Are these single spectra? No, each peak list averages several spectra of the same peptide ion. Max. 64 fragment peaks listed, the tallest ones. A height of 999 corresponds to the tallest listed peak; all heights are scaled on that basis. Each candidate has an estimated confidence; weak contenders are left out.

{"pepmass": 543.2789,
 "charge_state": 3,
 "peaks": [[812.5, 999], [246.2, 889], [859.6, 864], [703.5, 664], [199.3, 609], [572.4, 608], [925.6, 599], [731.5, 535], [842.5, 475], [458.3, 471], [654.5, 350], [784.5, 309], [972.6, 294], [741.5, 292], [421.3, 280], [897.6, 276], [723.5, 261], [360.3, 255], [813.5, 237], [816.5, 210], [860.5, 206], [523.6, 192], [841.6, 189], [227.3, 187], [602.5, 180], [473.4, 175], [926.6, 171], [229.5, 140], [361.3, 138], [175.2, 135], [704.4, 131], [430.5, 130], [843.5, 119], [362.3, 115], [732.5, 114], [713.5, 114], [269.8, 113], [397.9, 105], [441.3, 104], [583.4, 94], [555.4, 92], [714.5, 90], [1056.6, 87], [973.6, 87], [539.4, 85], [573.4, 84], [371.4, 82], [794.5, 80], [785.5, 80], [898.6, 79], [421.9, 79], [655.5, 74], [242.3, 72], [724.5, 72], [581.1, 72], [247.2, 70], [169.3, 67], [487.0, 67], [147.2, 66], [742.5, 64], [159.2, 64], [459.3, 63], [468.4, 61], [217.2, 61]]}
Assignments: 175.2 (y(1)+ +R), 246.2 (y(2)+ +A), 361.3 (y(3)+ +D), 458.3 (y(4)+ +P), 572.4 (y(5)+ +N), 703.5 (y(6)+ +M), 816.5 (y(7)+ +L), 581.1 (y(11)++), 468.4 (b(4)+), 539.4 (b(5)+ +A), 654.5 (b(6)+ +D), 741.5 (b(7)+ +S), 371.4 (b(7)++), 812.5 (b(8)+ +A), 925.6 (b(9)+ +L), 1056.6 (b(10)+ +M), 441.3 (y(4)-NH3+), 555.4 (y(5)-NH3+), 794.5 (b(8)-H2O+), 397.9 (b(8)-H2O++), 459.3 (y(4)+ iso1), 573.4 (y(5)+ iso1), 655.5 (b(6)+ iso1), 704.4 (y(6)+ iso1), 742.5 (b(7)+ iso1), 813.5 (b(8)+ iso1), 926.6 (b(9)+ iso1)
Proposed sequence: RPITADSALMNPDAR (99%)
Elemental formula: C67H114N22O23S
Monoisotopic mass: 1626.8148 Da
Explained intensity: 49%
Cleavages seen: 11 of 14

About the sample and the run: Species of origin: Zea mays. Acquired with HCD fragmentation. Fragment masses are of low resolution, good to about 0.5 m/z.